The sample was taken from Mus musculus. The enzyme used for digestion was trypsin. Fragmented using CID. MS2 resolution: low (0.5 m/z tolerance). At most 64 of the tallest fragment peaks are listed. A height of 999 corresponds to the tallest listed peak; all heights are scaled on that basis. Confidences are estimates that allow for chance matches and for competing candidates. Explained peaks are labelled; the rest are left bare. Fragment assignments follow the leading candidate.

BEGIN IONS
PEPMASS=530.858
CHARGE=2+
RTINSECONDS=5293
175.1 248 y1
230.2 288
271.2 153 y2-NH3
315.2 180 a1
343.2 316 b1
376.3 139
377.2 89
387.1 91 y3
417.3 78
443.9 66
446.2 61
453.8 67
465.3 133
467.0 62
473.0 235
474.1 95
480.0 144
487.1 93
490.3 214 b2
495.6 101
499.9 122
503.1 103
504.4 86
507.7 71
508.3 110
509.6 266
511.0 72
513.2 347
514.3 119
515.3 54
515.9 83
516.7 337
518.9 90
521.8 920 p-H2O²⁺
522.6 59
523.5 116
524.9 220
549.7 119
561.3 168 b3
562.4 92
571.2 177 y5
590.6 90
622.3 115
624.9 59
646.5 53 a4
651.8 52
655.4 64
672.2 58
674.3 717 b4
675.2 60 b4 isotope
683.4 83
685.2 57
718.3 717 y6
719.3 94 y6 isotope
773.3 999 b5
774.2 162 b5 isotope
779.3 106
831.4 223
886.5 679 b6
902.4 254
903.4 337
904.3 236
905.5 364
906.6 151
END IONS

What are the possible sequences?
[TMT6plex]-LFALVLR
Conf.: 0.99
Close rivals: none